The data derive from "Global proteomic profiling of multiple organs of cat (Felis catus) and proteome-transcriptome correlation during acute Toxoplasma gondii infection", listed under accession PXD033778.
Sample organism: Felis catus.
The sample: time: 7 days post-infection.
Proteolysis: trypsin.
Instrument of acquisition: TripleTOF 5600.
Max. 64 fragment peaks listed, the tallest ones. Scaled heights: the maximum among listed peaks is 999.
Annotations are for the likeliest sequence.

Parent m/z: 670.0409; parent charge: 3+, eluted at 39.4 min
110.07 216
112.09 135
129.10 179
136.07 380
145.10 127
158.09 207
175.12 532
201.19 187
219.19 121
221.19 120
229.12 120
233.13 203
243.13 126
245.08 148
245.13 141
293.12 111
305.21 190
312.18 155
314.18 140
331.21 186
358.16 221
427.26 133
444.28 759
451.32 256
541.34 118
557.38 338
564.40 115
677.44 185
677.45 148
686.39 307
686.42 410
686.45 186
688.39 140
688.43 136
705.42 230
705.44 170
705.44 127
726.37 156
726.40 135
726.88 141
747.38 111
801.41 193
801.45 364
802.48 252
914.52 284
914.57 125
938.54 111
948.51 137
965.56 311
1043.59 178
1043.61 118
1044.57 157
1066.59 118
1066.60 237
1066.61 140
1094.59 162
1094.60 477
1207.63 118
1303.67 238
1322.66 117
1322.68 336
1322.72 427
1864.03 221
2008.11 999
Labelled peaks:
y1 +R 175.12
y3 +GV 331.21
y4 +L 444.28
y5 +I 557.38
y6 +E 686.42
y7 +D 801.45
y8 +I 914.52
y9 +E 1043.59
y11 +PY 1303.67
b3 +[+304.2054]-RPF 705.44
b4 +P 802.48
b5 +Y 965.56
b6 +E 1094.59
b8 +ID 1322.72
b9²⁺ +E 726.37
y1-NH3 158.09
y3-NH3 314.18
y4-NH3 427.26
b2-NH3 541.34
b5-NH3 948.51
a3 677.44
a6 1066.60
p 2008.11
internal DE 245.08
internal PF 245.13
internal YE 293.12
internal EID 358.16
imm. R-NH3 112.09
imm. Y 136.07
Call: [+304.2054]-RPFPYEIDEILGVR
Reliability: 0.99
Could also be: n/a
PTMs: an iTRAQ 8-plex tag on the N-terminus; Monoisotopic mass: 2007.1096 Da; Share of listed intensity explained: 57%; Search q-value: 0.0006; Protein's organism: Felis catus; Neutral mass: 2007.101 Da; Order taken from the database: R1-F3, G12-V13